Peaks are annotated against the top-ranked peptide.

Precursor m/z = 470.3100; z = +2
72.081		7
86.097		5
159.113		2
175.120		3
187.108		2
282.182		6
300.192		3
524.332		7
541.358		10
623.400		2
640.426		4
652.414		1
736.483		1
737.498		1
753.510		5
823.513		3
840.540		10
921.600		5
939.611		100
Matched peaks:
  175.120 y1 +R
  541.358 y4 +PRL
  640.426 y5 +V
  753.510 y6 +L
  840.540 y7 +S
  187.108 b2 +VS
  300.192 b3 +L
  652.414 b6 +VPR
  524.332 y4-NH3
  623.400 y5-NH3
  736.483 y6-NH3
  823.513 y7-NH3
  282.182 b3-H2O
  159.113 a2
  939.611 prec
  72.081 immonium V
  86.097 immonium L/I
Proposed peptide: VSLVPRLR (confidence 99%)
Mass error: +3.1 ppm | Share of listed intensity explained: 96% | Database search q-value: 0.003 | Precursor neutral mass: 938.605 Da

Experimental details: The sample is from Homo sapiens. The sample: extract: MHC class I immunoprecipitated peptides. No digest: the peptides were measured without adding a protease. Recorded on orbitrap.